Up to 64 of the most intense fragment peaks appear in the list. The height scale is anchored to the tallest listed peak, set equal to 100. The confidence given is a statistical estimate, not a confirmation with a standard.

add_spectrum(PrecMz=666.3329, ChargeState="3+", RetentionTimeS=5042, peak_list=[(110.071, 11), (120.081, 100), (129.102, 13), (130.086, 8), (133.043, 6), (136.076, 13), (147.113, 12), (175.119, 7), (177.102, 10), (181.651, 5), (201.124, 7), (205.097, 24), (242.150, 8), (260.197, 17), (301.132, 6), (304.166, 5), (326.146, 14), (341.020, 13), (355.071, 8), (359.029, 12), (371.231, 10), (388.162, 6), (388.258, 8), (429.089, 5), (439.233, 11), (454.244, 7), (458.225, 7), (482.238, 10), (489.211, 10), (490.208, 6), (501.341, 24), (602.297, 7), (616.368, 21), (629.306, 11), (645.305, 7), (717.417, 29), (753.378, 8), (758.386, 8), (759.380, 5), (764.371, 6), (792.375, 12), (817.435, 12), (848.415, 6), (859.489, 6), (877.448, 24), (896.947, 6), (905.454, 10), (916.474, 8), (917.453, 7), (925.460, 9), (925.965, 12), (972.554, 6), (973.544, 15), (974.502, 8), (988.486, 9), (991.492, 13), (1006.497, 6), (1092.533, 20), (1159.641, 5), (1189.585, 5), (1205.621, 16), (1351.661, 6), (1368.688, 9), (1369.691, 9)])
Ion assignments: [(110.071, "immonium H"), (120.081, "immonium F"), (129.102, "y1-18"), (130.086, "y1-17"), (133.043, "immonium C(cam)"), (136.076, "immonium Y"), (147.113, "y1"), (177.102, "a2"), (201.124, "int VT"), (205.097, "b2"), (242.150, "int LQ"), (260.197, "y2"), (301.132, "int HY"), (304.166, "b3"), (326.146, "int TSH"), (371.231, "y3-17"), (388.162, "int SHY"), (388.258, "y3"), (458.225, "int TDLQ"), (489.211, "int TSHY"), (501.341, "y4"), (616.368, "y5"), (629.306, "b6"), (717.417, "y6"), (753.378, "y12(2+)"), (764.371, "a7"), (792.375, "b7"), (877.448, "y7"), (896.947, "y15(2+)"), (905.454, "b8"), (925.460, "y16(2+)"), (925.965, "y16(2+) iso1"), (988.486, "b9-18"), (991.492, "y8"), (1006.497, "b9"), (1092.533, "y9"), (1205.621, "y10"), (1351.661, "y11-17"), (1368.688, "y11"), (1369.691, "y11 iso1")]
Candidates:
#1 FGVTSHYLTNC[Carbamidomethyl]TDLQIK (prob. 99%)
Modifications: carbamidomethylation on C11
Chemical formula: C88H137N23O28S
Calculated mass: 1995.9724 Da
Mass error: +2.2 ppm
Explained intensity: 74%
From protein: Glutamate synthase [NADPH] large chain (gltB, P96218)
Location: 949-965
Organism: Mycobacterium tuberculosis
Neutral mass: 1995.977 Da

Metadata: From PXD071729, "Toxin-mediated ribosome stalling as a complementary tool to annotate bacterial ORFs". Source organism: Mycobacterium tuberculosis H37Rv. The digestion used trypsin. Note that the instrument was Orbitrap Eclipse.